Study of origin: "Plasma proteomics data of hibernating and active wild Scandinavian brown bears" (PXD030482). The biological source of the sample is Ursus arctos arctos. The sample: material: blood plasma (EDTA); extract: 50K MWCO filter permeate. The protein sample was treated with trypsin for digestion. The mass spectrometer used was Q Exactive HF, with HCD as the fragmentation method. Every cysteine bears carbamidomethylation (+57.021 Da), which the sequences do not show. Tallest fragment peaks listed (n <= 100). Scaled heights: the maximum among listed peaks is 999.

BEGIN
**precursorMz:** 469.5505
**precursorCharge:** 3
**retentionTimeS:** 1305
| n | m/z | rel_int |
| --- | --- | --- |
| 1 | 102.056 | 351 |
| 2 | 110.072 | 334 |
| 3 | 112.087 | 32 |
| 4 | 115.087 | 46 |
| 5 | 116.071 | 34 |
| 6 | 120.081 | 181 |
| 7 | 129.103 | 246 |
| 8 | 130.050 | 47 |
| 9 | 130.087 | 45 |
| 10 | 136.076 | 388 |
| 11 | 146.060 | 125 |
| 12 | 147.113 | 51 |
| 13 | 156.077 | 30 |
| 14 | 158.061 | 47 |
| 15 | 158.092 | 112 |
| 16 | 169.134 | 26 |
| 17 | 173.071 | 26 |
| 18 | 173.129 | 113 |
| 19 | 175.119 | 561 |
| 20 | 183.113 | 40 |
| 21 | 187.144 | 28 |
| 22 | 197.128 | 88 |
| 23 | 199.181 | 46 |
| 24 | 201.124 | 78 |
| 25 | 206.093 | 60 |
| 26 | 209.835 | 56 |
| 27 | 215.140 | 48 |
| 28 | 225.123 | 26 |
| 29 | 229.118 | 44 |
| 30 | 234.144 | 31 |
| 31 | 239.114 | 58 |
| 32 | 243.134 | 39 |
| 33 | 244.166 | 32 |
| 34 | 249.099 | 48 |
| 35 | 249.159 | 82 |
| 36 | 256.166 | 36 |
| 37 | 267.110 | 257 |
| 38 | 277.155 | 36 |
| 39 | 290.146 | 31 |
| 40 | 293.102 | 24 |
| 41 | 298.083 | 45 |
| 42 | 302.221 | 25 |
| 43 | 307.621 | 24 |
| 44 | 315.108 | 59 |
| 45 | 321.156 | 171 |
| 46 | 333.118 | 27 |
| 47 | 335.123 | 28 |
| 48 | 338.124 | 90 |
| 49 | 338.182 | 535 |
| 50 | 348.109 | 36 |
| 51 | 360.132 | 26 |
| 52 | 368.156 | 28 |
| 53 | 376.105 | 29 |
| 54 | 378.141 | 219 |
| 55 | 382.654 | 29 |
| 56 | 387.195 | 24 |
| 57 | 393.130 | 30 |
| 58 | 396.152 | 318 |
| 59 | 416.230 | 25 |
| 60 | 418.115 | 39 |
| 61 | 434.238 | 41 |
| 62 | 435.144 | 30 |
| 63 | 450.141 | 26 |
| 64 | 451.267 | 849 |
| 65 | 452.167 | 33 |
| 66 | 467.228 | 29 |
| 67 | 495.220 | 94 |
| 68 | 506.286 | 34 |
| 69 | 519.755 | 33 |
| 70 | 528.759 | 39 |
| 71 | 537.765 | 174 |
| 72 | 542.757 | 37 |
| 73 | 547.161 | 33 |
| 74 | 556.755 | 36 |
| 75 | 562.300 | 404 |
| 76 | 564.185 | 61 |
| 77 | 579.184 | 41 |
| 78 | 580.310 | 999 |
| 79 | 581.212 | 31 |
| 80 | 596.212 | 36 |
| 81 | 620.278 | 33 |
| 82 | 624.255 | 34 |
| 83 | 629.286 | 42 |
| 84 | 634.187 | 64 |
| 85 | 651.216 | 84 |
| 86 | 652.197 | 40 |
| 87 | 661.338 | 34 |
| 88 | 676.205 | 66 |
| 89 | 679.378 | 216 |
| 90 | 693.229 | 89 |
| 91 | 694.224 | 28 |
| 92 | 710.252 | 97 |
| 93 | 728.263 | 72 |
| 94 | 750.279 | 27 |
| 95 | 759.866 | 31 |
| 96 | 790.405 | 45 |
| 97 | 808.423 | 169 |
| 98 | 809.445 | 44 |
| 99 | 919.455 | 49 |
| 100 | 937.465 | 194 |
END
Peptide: NW[+31.9898]HEEVELYR
Chance of being right: 90%
Calculated mass: 1405.6262 Da; Precursor mass error: +2.4 ppm; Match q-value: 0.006; Protein: Apolipoprotein A-I (APOA1, A0A452S0P0); Position in protein: 130-139; Observed mass: 1405.630 Da; Order not shown by the fragments: N1-W2
Fragment matches:
102.056	E immonium
110.072	H immonium
112.087	R-NH3 immonium
136.076	Y immonium
158.092	y1-NH3
175.119	y1
201.124	int. EV-CO
215.140	int. EL-CO
225.123	int. EL-H2O
229.118	int. EV
239.114	int. HE-CO
243.134	int. EL
249.099	int. HE-H2O
249.159	int. LY-CO
267.110	int. HE
277.155	int. LY
315.108	b2-H2O
321.156	y2-NH3
333.118	b2
338.182	y2
378.141	int. HEE-H2O
396.152	int. HEE
434.238	y3-NH3
451.267	y3
452.167	b3-H2O
495.220	int. HEEV
528.759	y8-H2O++
537.765	y8++
562.300	y4-H2O
580.310	y4
581.212	b4-H2O
679.378	y5
710.252	b5-H2O
728.263	b5
790.405	y6-H2O
808.423	y6
919.455	y7-H2O
937.465	y7